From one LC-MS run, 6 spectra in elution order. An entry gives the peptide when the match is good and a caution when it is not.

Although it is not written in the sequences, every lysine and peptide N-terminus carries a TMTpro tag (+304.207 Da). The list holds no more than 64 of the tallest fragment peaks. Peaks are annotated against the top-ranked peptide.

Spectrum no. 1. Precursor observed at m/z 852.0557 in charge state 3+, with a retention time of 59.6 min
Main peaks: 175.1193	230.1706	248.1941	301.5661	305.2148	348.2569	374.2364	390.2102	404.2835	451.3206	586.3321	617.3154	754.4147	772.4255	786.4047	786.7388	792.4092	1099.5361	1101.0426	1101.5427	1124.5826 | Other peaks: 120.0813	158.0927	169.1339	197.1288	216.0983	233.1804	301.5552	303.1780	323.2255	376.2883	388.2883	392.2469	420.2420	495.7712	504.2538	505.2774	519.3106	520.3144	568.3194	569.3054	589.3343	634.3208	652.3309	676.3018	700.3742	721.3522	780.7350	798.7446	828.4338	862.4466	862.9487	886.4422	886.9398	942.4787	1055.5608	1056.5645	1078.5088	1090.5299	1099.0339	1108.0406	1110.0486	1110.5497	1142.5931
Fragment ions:
175.12,y1
586.33,y5
1124.58,y10-H3PO4
305.21,whole tag
617.32,b8-H3PO4 2+
390.21,y3
569.31,y5-NH3
942.48,y8
634.32,b3-H2O
721.35,b4-H3PO4
700.37,y6
1056.56,y9 13C
1055.56,y9
828.43,y7
568.32,y5-H2O
652.33,b3
495.77,b6-H3PO4 2+
158.09,y1-NH3
392.25,b1
303.18,y2
505.28,b2-H2O
Candidates, best first:
  SMES[Phospho]LRQDS[Phospho]LNQNPVSQR at M+1 - 0.85
  S[Phospho]MESLRQDS[Phospho]LNQNPVSQR at M+1 - 0.15
The doubt is over which residue is modified.

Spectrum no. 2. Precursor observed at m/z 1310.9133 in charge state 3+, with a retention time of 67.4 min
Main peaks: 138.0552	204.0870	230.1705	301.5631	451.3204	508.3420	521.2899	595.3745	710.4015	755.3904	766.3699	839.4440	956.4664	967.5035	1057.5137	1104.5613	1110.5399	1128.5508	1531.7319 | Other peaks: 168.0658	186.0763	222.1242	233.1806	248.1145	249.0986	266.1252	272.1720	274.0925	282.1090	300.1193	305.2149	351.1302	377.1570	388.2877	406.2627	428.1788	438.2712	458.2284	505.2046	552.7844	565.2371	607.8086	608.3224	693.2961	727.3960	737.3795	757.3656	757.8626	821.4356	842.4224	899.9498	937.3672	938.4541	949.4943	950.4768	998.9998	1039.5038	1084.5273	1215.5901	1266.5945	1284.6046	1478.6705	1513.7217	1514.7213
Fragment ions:
595.37,y3
521.29,b2
766.37,y11 2+
1128.55,b8
956.47,b6
839.44,y5
710.40,y4
755.39,b4
1057.51,b7
1531.73,y11
967.50,y6
508.34,y2
451.32,y1
1104.56,y7
1110.54,b8-H2O
950.48,y15 2+
406.26,b1
1215.59,b9
608.32,b3
305.21,whole tag
842.42,b5
727.40,a4
1039.50,b7-H2O
1284.60,b10-H3PO4
565.24,int(PSDQH)
999.00,y16 2+
266.13,int(QH)
300.12,int(PSD)
693.30,int(PSDQHQ)
821.44,y5-H2O
757.86,y11-NH3 2+
938.45,b6-H2O
757.37,y11-H2O 2+
899.95,y14 2+
428.18,int(PSDQ)
737.38,b4-H2O
1514.72,y11-H2O 13C
552.78,y7 2+
1513.72,y11-H2O
949.49,y6-H2O
607.81,y8-H2O 2+
282.11,int(PSD-H2O)
Candidates, best first:
  TDSFSNTASS[Phospho]PDATS[Phospho]PTGPLPSDQHQEDSGK at M+1 - 0.60
  TDSFSNTASSPDAT[Phospho]S[Phospho]PTGPLPSDQHQEDSGK at M+1 - 0.15
  TDSFSNTASS[Phospho]PDAT[Phospho]SPTGPLPSDQHQEDSGK at M+1 - 0.10
  TDSFSNTAS[Phospho]SPDATS[Phospho]PTGPLPSDQHQEDSGK at M+1 - 0.05
The doubt is over which residue is modified.

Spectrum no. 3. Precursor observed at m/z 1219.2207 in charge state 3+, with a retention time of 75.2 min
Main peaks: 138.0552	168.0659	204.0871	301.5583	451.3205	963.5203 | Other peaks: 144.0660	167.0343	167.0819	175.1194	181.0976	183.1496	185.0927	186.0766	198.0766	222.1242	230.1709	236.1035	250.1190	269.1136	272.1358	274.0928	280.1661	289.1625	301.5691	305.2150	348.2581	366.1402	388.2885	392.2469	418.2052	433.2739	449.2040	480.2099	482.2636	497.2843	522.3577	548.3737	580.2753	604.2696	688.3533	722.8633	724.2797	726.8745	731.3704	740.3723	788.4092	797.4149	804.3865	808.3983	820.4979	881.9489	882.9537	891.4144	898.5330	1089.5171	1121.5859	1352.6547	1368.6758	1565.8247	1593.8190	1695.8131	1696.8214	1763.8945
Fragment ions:
963.52,b6
482.26,b6 2+
1089.52,y10
418.21,y3
1368.68,y13-H3PO4
305.22,whole tag
731.37,b12-H2O 2+
604.27,y5
804.39,y7
788.41,b13-NH3 2+
740.37,b12 2+
289.16,y2
1696.82,y16-H3PO4 13C
1121.59,b8
1695.81,y16-H3PO4
272.14,y2-NH3
881.95,b15-H3PO4 2+
891.41,y8
Candidates, best first:
  RSNSVDTGPSSSLST[Phospho]PTEPLS[Phospho]PTSSLGEERN at M+2 - 0.50
  RSNSVDTGPSSS[Phospho]LSTPTEPLS[Phospho]PTSSLGEERN at M+2 - 0.15
  RSNSVDTGPSSSLS[Phospho]TPTEPLS[Phospho]PTSSLGEERN at M+2 - 0.10
  RSNSVDTGPS[Phospho]SSLSTPTEPLS[Phospho]PTSSLGEERN at M+2 - 0.10
  something else - 0.15
The doubt is over which residue is modified.

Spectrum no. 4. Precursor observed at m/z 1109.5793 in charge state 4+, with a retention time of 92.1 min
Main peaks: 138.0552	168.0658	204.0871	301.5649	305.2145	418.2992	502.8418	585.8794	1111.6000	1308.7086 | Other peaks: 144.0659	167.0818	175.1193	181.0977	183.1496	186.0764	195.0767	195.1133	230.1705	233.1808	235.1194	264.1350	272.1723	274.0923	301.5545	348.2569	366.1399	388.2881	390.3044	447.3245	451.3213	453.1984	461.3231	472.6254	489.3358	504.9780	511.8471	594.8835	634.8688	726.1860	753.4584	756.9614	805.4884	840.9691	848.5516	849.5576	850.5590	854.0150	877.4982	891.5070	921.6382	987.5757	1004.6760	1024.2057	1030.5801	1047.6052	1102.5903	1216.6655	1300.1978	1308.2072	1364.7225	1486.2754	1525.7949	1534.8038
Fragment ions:
502.84,b4-H3PO4 2+
418.30,b1
1308.71,y26 2+ 13C
305.21,whole tag
1004.68,b4-H3PO4
390.30,a1
489.34,b2
1308.21,y26 2+
175.12,y1
1047.61,y10
453.20,int(PPEE)
1030.58,y10-NH3
272.17,y2
634.87,b6-H3PO4 2+
461.32,b3 2+
840.97,y16 2+
1525.79,y30-NH3 2+
921.64,b3
1102.59,y22-NH3 2+
Candidates, best first:
  IAKT[Phospho]PS[Phospho]PPEEPSPLPSPTASPNHTLAPASPAPVRPR at M+2 - 0.35
  IAKT[Phospho]PS[Phospho]PPEEPSPLPSPTASPN[Deamidated]HTLAPASPAPVRPR at M+1 - 0.20
  IAKT[Phospho]PSPPEEPSPLPSPTAS[Phospho]PNHTLAPASPAPVRPR at M+2 - 0.05
  IAKTPS[Phospho]PPEEPSPLPSPTAS[Phospho]PNHTLAPASPAPVRPR at M+2 - 0.05
  something else - 0.35

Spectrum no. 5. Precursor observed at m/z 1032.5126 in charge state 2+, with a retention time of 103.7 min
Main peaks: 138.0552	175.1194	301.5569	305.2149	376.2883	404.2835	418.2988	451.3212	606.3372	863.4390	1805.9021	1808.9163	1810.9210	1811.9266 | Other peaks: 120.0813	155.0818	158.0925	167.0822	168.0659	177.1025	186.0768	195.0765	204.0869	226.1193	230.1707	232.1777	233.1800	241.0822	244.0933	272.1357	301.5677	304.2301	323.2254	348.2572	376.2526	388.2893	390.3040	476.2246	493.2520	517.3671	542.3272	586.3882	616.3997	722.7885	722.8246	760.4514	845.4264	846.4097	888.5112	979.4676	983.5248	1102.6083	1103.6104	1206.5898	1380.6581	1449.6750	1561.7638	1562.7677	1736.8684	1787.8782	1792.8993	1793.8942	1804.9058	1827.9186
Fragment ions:
404.28,b1
863.44,y7
305.21,whole tag
376.29,a1
175.12,y1
606.34,y5
1562.77,y14-H3PO4 13C
517.37,b2
846.41,y7-NH3
493.25,y4
586.39,b3-H3PO4
888.51,b6-H3PO4
1103.61,b8-H3PO4 13C
120.08,imm(F)
1102.61,b8-H3PO4
760.45,b5-H3PO4
845.43,y7-H2O
476.22,y4-NH3
272.14,y2-NH3
1561.76,y14-H3PO4
158.09,y1-NH3
Candidates, best first:
  VIS[Phospho]SSQVDQEIGFNR at M+1 - 0.65
  VISS[Phospho]SQVDQEIGFNR at M+1 - 0.20
  VISSS[Phospho]QVDQEIGFNR at M+1 - 0.10
The doubt is over which residue is modified.

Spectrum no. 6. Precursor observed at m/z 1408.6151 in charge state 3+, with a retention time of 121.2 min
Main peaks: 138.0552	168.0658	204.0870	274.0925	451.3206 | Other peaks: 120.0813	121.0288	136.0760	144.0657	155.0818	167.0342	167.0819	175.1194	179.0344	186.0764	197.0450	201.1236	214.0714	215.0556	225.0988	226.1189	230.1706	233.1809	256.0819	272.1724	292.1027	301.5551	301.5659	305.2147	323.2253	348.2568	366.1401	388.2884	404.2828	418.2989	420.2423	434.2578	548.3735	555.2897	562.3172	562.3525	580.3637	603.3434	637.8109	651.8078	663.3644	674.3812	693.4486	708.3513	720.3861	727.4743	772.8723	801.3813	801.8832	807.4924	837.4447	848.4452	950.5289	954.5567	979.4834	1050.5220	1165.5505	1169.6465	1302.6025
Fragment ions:
451.32,y1
305.21,whole tag
1165.55,b8
434.26,b1
651.81,b9 2+
848.45,b5
807.49,y4
693.45,y3
801.88,b12 2+ 13C
580.36,y2
562.32,b2
772.87,b11 2+
562.35,y2-H2O
663.36,b3
979.48,b6
1050.52,b7
1169.65,y7
801.38,b12 2+
954.56,y5
120.08,imm(F)
708.35,b10 2+
720.39,b4
1302.60,b9
Candidates, best first:
  EQTGQMADHLEGLSS[Phospho]DDEETS[Phospho]TDITNFNLEK at M+1 - 0.10
  EQTGQMADHLEGLS[Phospho]SDDEETS[Phospho]TDITNFNLEK at M+1 - 0.10
  EQTGQMADHLEGLS[Phospho]S[Phospho]DDEETSTDITNFNLEK at M+1 - 0.10
  EQTGQMADHLEGLSS[Phospho]DDEETST[Phospho]DITNFNLEK at M+1 - 0.10
  something else - 0.60
The doubt is over which residue is modified.

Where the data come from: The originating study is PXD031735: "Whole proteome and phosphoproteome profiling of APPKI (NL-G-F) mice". The sample comes from Mus musculus. Brain proteome and phosphoproteome of APP knock-in (NL-G-F) mice were profiled with TMT labelling and compared with wild type controls to understand molecular changes in amyloid pathology. Recorded for this sample: material: brain. The enzyme used for digestion was trypsin. Fragment spectra were generated by HCD and measured on Q Exactive HF.